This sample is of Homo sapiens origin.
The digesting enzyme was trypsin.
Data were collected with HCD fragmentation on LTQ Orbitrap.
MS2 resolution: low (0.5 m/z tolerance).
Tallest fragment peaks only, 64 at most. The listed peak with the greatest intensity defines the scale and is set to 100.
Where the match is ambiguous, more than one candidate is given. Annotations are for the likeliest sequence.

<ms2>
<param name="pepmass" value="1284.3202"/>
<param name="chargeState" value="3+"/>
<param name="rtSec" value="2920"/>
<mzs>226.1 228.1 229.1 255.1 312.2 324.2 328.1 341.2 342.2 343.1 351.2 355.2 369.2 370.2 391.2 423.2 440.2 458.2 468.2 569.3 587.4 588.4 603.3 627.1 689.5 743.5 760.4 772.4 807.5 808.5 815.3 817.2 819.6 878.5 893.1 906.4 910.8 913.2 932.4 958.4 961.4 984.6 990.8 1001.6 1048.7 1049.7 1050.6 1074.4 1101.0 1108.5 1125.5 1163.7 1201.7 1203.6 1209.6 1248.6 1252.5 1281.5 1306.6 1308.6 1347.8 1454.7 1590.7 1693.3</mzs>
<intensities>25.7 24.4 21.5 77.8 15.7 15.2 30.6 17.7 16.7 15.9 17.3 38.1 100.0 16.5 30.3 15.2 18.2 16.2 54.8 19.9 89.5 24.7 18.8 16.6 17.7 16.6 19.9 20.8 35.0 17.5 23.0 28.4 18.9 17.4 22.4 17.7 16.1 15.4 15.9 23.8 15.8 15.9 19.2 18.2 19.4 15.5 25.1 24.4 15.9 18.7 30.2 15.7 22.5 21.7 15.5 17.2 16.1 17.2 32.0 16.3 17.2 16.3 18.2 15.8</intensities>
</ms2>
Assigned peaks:
y_3 391.2
y_5 587.4
y_7 807.5
y_8 906.4
y_12 1306.6
y_23++ 1248.6
b_2 255.1
b_3 369.2
b_4 468.2
b_23++ 1308.6
y_5-H2O 569.3
y_18-H2O++ 958.4
b_3-H2O 351.2
a_3 341.2
a_4 440.2
b_10-H2O or b_21++ 1209.6
b_3 isotope 370.2
y_5 isotope 588.4
y_7 isotope 808.5
Sequences that fit:
* [+27.9949]-ILNVPQELYEKGYVKDVDDGLQAAEEVGYPVMIK, 35%
* something unlisted, 65%
Neutral mass: 3849.939 Da